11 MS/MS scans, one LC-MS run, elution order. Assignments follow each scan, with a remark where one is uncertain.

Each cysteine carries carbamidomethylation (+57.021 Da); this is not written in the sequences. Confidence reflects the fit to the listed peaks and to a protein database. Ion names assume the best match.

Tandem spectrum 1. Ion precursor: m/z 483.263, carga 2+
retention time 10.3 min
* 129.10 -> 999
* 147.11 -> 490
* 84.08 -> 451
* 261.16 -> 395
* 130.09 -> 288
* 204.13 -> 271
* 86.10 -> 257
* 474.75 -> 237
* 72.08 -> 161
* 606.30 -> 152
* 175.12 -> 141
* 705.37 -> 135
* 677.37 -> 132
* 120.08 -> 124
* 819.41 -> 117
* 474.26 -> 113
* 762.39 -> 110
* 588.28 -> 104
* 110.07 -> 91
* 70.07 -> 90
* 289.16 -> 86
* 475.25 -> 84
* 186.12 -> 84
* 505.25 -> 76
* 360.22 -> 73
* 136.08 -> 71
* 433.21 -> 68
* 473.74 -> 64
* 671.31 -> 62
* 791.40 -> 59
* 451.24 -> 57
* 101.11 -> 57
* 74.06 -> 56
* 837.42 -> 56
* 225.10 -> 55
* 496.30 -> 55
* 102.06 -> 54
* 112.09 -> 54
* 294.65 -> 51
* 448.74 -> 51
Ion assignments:
- 129.10: y1-H2O+
- 147.11: y1+
- 84.08: Imm-K-NH3
- 261.16: y3+
- 130.09: y1-NH3+
- 204.13: y2+
- 474.75: prec-NH3++
- 72.08: Imm-V
- 606.30: b5+
- 705.37: b6+
- 677.37: a6+
- 819.41: b8+
- 474.26: prec-H2O++
- 762.39: b7+
- 186.12: y2-H2O+
- 505.25: b4+
- 360.22: y4+
- 136.08: Imm-Y
- 791.40: y8-H2O+
- 101.11: Imm-K
- 74.06: Imm-T
- 112.09: Imm-R-NH3
- 294.65: b5-H2O++
Best hit: RYNATVGGK - 90%

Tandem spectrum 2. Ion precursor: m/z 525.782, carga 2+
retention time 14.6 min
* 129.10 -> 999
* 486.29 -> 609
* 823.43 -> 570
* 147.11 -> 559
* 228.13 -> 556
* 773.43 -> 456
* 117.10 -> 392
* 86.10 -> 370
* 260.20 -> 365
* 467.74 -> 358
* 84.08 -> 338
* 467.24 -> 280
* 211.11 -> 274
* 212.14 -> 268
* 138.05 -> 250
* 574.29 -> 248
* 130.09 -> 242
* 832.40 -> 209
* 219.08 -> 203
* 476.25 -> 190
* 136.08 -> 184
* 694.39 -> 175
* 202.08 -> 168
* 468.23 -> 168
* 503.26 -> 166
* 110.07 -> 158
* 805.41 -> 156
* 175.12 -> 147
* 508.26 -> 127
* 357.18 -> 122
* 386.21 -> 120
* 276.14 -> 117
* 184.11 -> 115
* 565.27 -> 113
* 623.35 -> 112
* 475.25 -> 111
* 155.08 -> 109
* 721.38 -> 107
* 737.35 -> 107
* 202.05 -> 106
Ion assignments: none
Best hit: unknown

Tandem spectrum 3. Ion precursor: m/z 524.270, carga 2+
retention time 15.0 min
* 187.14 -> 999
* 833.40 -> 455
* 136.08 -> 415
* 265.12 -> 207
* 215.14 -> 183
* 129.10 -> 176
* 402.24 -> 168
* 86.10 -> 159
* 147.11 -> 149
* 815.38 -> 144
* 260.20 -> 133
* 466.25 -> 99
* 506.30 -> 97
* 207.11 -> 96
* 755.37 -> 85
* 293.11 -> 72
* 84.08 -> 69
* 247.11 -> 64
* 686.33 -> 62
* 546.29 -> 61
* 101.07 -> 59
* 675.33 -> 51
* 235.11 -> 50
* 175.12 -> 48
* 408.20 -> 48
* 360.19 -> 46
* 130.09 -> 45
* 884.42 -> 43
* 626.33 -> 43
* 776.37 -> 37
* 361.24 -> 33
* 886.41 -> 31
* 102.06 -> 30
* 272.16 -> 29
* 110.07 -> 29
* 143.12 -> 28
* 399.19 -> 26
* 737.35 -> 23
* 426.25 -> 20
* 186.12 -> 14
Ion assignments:
- 187.14: a2+
- 833.40: y9+
- 215.14: b2+
- 129.10: y1-H2O+
- 402.24: y4+
- 86.10: Imm-L/I
- 147.11: y1+
- 815.38: y9-H2O+
- 84.08: Imm-K-NH3
- 546.29: y6+
- 675.33: y7+
- 408.20: y9-H2O++
- 130.09: y1-NH3+
- 776.37: y8+
- 102.06: Imm-E
- 272.16: b3+
Best hit: TIGTEGSPGTK - 95%

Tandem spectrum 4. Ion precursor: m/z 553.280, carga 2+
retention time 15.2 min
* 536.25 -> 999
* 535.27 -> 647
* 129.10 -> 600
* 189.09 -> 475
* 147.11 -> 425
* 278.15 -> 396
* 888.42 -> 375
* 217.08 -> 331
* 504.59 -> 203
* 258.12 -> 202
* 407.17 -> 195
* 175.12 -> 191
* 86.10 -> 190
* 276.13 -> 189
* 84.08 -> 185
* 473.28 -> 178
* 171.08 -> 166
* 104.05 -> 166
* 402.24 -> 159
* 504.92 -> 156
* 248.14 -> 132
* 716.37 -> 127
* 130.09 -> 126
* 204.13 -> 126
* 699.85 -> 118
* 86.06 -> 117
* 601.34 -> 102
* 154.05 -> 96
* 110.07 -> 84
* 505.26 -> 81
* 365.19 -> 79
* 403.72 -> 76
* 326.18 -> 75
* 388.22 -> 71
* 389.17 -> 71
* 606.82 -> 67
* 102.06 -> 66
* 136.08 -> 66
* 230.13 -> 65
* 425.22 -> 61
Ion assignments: none
Best hit: no peptide assigned

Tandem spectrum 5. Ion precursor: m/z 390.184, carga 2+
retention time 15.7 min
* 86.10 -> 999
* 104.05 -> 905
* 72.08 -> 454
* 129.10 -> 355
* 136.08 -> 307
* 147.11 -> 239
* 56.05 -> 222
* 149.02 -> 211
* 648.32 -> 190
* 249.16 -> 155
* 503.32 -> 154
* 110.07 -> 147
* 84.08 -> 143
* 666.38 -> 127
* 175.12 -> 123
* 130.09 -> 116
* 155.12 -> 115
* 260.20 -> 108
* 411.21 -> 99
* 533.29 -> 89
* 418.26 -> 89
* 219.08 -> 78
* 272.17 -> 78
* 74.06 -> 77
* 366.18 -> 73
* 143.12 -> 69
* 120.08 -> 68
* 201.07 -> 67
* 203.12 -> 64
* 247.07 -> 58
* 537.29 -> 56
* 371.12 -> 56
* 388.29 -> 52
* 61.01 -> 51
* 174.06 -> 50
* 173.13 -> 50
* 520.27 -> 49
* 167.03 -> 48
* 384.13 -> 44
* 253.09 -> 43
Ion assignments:
- 86.10: Imm-L/I
- 104.05: Imm-M
- 129.10: y1-H2O+
- 147.11: y1+
- 648.32: y6+
- 84.08: Imm-K-NH3
- 130.09: y1-NH3+
- 260.20: y2+
- 533.29: y5+
- 418.26: y4+
- 219.08: a2+
- 74.06: Imm-T
- 247.07: b2+
Best hit: MDDTGIK - 90%

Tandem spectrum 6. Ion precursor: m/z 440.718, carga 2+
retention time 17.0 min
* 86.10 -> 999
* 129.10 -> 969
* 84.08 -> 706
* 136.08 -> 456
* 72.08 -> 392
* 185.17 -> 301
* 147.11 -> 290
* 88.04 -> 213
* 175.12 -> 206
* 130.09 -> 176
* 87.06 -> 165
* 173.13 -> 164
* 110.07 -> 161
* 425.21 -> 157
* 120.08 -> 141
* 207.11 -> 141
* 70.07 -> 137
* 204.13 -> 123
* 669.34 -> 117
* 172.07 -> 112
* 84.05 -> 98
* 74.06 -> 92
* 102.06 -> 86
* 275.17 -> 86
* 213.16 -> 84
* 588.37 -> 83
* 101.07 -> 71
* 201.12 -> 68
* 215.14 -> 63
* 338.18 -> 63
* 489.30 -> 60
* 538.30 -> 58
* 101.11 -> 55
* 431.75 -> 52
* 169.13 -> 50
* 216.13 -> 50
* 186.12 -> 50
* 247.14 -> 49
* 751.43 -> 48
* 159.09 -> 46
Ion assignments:
- 86.10: Imm-L/I
- 136.08: Imm-Y
- 175.12: y1+
- 87.06: a1+
- 425.21: y3+
- 172.07: b2+
- 338.18: y2+
- 538.30: y4+
Best hit: NGGNLSYR - 85%

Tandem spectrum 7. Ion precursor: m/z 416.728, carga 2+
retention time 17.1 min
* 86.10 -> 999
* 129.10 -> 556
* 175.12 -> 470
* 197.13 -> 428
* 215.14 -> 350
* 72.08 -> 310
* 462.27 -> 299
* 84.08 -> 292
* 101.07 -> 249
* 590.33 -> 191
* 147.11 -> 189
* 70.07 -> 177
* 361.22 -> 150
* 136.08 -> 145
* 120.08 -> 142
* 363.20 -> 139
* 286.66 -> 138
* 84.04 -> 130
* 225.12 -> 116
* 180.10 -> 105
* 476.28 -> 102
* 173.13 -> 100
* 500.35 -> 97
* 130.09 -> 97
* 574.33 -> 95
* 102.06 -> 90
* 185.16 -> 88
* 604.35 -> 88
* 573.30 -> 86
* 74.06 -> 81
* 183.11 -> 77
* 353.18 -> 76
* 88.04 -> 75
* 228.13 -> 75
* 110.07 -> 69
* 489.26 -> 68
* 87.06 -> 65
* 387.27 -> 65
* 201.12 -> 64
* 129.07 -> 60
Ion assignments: none
Best hit: unassigned

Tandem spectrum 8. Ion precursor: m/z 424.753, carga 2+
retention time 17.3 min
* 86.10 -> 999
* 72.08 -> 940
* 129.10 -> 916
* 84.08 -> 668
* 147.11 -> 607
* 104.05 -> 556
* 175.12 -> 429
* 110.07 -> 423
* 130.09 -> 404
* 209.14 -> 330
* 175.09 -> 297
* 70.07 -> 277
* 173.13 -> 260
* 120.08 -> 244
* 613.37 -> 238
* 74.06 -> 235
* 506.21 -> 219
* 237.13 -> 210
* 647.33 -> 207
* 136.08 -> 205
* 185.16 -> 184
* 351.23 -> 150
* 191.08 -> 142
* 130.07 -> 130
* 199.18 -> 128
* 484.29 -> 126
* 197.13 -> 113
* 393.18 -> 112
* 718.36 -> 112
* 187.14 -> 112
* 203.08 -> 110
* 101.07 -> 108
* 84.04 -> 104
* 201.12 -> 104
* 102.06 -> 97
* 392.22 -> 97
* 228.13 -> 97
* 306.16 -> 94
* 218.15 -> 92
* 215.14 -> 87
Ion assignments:
- 86.10: Imm-L/I
- 72.08: Imm-V
- 129.10: y1-H2O+
- 84.08: Imm-K-NH3
- 147.11: y1+
- 130.09: y1-NH3+
- 120.08: Imm-F
- 185.16: a2+
- 484.29: b4+
- 201.12: y2-NH3+
- 218.15: y2+
Best hit: VIRDFAK - 60%

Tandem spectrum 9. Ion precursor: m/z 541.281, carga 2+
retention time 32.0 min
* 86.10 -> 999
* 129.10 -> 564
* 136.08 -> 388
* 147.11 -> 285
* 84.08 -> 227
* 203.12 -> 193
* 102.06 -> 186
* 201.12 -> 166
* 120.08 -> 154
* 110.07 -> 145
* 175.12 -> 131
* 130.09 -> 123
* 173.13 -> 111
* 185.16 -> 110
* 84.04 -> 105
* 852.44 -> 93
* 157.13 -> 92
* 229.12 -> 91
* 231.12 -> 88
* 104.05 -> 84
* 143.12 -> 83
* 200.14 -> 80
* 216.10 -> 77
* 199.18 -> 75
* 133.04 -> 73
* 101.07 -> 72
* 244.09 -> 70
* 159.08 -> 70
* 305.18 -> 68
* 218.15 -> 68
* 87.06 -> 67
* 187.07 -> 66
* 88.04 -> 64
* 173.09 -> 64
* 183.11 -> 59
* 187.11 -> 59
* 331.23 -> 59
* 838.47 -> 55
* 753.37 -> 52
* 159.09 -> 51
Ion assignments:
- 86.10: Imm-L/I
- 129.10: y1-H2O+
- 136.08: Imm-Y
- 147.11: y1+
- 84.08: Imm-K-NH3
- 102.06: Imm-E
- 130.09: y1-NH3+
- 84.04: Imm-E-H2O
- 216.10: a2+
- 244.09: b2+
- 305.18: y3+
- 87.06: a1+
- 187.11: y2-NH3+
- 838.47: y8+
Best hit: NEYTGVLTGK - 40%

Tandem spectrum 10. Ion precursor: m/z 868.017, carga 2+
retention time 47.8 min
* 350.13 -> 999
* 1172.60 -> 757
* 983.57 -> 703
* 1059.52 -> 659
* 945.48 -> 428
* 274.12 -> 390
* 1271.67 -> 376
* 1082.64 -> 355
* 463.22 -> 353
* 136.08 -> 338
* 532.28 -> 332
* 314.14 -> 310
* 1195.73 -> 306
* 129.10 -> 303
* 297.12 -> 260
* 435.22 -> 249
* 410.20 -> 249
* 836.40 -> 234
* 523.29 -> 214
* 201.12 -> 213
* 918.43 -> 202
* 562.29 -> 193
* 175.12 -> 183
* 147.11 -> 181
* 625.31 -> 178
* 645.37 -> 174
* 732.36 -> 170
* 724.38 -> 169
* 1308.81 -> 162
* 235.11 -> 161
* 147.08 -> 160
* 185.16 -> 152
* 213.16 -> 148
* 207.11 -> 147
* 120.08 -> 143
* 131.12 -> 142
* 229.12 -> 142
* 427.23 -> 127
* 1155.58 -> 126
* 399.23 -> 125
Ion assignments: none
Best hit: unassigned
Part of the spectrum fits: AYDIVLNGNEIGGGSVR (2+), giving y1+ 175.12, b2+ 235.11, b3+ 350.13, b4+ 463.22, y6+ 532.28, b5+ 562.29, y7+ 645.37, y10+ 945.48, y11+ 1059.52, y12+ 1172.60, y13+ 1271.67

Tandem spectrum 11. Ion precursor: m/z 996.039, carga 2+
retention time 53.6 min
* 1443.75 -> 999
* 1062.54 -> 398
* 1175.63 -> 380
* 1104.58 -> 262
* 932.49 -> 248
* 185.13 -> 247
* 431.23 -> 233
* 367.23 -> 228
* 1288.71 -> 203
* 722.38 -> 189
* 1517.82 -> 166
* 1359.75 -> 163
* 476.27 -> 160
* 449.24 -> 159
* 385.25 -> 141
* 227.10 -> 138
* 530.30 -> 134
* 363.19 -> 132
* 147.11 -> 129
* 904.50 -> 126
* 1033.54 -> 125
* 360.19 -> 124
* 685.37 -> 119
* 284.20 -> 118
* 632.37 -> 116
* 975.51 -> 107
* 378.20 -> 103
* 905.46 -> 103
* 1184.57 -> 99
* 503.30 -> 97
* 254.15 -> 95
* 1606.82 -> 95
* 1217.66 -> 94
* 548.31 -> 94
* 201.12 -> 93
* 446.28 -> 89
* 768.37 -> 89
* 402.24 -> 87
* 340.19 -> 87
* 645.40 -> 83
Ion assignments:
- 1175.63: b10+
- 367.23: b4-H2O+
- 385.25: b4+
- 147.11: y1+
- 254.15: b3-H2O+
- 645.40: b6+
Best hit: GITLFLDVRCGNTGVQLK - 60%

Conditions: The proteins underwent trypsin digestion.